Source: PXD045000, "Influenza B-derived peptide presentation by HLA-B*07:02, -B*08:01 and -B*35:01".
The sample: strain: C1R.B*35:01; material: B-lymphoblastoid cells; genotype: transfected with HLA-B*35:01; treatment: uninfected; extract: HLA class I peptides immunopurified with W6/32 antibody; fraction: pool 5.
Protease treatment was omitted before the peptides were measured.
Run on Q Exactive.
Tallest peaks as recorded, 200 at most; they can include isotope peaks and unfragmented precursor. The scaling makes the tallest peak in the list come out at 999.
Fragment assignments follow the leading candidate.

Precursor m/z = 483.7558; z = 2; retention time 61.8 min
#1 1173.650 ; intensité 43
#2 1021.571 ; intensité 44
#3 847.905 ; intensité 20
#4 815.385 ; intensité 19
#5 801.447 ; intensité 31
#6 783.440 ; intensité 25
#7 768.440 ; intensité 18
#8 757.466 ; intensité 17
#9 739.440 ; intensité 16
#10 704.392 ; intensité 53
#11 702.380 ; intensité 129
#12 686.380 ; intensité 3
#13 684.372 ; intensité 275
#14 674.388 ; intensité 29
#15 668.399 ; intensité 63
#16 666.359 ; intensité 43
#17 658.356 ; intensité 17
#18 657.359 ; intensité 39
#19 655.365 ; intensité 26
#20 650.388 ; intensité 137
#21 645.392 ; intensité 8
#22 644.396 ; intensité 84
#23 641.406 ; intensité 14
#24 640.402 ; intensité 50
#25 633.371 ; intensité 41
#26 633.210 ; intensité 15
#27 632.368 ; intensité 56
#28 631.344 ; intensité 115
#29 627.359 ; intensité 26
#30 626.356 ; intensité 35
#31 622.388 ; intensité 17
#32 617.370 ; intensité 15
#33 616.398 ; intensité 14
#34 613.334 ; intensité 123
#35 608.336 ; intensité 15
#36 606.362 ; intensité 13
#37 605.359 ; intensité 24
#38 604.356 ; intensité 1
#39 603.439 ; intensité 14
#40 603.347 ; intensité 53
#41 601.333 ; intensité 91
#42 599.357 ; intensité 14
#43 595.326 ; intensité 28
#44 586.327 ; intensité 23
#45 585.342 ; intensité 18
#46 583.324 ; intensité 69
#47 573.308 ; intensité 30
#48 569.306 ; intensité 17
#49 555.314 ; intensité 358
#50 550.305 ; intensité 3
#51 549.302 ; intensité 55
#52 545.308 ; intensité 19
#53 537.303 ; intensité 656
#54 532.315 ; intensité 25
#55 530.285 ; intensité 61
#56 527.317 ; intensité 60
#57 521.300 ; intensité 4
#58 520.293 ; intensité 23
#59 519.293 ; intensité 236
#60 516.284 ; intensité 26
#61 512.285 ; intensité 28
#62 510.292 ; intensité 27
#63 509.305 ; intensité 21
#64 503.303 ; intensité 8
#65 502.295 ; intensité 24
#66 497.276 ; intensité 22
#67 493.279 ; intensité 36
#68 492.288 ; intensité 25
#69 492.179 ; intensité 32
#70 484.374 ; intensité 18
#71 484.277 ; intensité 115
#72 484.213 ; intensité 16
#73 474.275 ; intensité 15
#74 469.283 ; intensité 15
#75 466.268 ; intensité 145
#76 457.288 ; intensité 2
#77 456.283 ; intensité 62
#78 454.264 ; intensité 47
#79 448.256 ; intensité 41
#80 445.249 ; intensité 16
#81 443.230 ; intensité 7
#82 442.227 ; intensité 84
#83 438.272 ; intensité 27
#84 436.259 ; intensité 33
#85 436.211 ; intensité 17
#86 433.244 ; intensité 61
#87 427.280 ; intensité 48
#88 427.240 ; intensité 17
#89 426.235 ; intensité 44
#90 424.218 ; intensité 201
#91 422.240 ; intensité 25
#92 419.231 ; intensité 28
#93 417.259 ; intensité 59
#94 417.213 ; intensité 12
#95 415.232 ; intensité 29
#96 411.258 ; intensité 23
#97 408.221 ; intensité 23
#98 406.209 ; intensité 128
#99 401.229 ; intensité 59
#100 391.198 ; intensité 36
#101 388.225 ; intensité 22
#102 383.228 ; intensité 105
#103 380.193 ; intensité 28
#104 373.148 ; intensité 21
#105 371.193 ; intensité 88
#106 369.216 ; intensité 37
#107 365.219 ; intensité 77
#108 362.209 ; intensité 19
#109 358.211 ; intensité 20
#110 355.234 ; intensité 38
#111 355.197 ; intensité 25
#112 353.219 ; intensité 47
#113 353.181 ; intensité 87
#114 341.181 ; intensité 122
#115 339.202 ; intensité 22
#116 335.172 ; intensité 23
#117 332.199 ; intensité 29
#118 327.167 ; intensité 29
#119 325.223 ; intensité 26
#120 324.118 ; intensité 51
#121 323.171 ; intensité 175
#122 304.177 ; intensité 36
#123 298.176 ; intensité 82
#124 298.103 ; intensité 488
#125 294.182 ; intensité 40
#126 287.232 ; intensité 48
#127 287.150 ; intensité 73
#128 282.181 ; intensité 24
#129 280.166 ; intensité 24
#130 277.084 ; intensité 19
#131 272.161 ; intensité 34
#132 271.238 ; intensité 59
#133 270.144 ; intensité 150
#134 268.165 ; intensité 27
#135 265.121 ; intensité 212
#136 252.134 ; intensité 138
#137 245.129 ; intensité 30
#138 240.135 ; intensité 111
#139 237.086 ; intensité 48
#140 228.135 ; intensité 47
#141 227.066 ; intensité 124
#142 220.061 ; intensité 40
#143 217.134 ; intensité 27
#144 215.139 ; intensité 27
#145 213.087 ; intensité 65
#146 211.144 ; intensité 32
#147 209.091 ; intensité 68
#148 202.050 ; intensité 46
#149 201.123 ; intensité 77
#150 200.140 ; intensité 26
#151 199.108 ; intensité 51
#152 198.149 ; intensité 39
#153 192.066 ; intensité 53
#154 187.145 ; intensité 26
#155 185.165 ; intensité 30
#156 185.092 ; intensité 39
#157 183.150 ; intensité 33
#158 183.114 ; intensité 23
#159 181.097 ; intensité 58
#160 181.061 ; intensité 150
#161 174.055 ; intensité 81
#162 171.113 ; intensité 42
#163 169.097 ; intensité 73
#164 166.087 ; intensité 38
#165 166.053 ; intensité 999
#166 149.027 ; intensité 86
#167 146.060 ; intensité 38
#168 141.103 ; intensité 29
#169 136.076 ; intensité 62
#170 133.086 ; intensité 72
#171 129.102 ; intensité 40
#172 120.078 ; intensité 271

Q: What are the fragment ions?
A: 166.053 y1 +M[Oxidation], 265.121 y2 +V, 199.108 b2 +TP, 270.144 b3 +A, 371.193 b4 +T, 631.344 b6 +LF, 702.380 b7 +A, 801.447 b8 +V, 201.123 y2-CH4SO, 272.161 y3-CH4SO, 419.231 y4-CH4SO, 532.315 y5-CH4SO, 704.392 y7-CH4SO, 181.097 b2-H2O, 252.134 b3-H2O, 353.181 b4-H2O, 466.268 b5-H2O, 613.334 b6-H2O, 684.372 b7-H2O, 783.440 b8-H2O, 171.113 a2, 603.347 a6, 674.388 a7, 332.199 internal LFA, 362.209 internal TLF, 383.228 internal PATL, 433.244 internal ATLF, 601.333 internal PATLFA, 120.078 imm. F, 604.356 a6 13C

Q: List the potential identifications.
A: TPATLFAVM[Oxidation] (99%)